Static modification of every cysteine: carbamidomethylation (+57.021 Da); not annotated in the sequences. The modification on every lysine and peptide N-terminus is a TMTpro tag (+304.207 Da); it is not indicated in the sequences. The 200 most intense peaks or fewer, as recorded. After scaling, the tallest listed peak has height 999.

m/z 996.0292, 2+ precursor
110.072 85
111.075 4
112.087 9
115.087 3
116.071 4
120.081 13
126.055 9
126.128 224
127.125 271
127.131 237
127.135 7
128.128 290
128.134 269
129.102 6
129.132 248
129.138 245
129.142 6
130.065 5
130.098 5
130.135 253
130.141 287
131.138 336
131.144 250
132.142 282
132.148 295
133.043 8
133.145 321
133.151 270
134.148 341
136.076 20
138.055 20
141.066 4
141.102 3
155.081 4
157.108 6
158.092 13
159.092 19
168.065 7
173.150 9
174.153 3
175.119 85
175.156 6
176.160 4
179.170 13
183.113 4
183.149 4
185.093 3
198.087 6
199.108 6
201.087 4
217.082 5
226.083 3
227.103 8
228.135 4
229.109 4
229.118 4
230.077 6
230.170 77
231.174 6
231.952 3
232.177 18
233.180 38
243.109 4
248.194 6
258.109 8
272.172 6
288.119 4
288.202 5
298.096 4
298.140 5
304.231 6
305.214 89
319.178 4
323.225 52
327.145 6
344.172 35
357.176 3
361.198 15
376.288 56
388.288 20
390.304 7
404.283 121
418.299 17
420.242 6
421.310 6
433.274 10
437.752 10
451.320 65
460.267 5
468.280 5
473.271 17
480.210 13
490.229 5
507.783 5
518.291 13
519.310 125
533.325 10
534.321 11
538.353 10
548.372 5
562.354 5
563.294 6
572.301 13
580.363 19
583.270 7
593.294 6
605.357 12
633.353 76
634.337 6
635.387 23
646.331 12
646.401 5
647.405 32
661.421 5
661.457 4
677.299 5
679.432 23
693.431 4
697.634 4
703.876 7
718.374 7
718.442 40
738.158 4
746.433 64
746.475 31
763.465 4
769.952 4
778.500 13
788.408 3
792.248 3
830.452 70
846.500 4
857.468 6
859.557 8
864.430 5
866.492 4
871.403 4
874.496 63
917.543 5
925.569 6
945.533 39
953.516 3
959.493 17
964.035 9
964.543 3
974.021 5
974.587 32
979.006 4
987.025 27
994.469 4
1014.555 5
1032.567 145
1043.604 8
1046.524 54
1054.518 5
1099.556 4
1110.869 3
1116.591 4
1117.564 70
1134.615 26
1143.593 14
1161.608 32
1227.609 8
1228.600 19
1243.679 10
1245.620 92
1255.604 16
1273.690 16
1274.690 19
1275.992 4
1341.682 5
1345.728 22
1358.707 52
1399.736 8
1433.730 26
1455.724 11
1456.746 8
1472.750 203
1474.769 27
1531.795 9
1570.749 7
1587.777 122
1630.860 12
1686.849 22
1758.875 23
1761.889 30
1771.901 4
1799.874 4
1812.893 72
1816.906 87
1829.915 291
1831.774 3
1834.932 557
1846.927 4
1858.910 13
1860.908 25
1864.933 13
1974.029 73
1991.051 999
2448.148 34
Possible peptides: {"VDNIQASELAEGVWR": 0.99}
Monoisotopic mass: 1990.0444 Da | Precursor mass error: -0.3 ppm | Backbone bonds with an ion: 14 of 14 | Protein's organism: Python bivittatus | Measured neutral mass: 1990.044 Da
Peak labels:
mz,ion
112.087,imm R-NH3
126.128,tag reporter
127.125,tag reporter
127.131,tag reporter
127.135,tag reporter
128.128,tag reporter
128.134,tag reporter
129.132,tag reporter
129.138,tag reporter
129.142,tag reporter
130.135,tag reporter
130.141,tag reporter
131.138,tag reporter
131.144,tag reporter
132.142,tag reporter
132.148,tag reporter
133.145,tag reporter
133.151,tag reporter
134.148,tag reporter
157.108,y1-H2O
158.092,y1-NH3
159.092,imm W
175.119,y1
258.109,internal-AEG
288.119,internal-ASE
305.214,cleaved tag
344.172,y2-NH3
357.176,internal-AEGV
361.198,y2
376.288,a1
404.283,b1
460.267,y3
519.310,b2
605.357,a3
633.353,b3
646.331,y5
718.442,a4
746.433,b4
830.452,y7
846.500,a5
857.468,b5-NH3
874.496,b5
917.543,a6
945.533,b6
959.493,y8
987.025,precursor-H2O^2
1014.555,b7-H2O
1032.567,b7
1046.524,y9
1099.556,y10-H2O
1117.564,y10
1143.593,b8-H2O
1161.608,b8
1227.609,y11-H2O
1228.600,y11-NH3
1245.620,y11
1274.690,b9
1341.682,y12-NH3
1345.728,b10
1358.707,y12
1455.724,y13-NH3
1472.750,y13
1474.769,b11
1531.795,b12
1570.749,y14-NH3
1587.777,y14
1630.860,b13
1991.051,precursor

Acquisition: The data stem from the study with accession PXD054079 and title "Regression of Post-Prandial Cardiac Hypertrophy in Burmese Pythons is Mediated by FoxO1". The sample analysed here came from Python bivittatus. The study asks how post-prandial cardiac hypertrophy in Burmese pythons regresses during fasting after a meal. Python ventricular tissue from several feeding timepoints (2 pythons per timepoint, 2 preparations per ventricle) was profiled by TMT-based proteomics alongside transcriptomics, and FoxO1 function was tested in cultured cardiomyocytes treated with post-fed python plasma. Experimental condition: material: heart ventricle tissue; mixed: pooled feeding timepoints (TMT multiplex). enzyme=trypsin. Tandem mass spectra were obtained on Q Exactive HF-X. Fragment m/z values are singly charged equivalents where a charge could be assigned, and as recorded otherwise.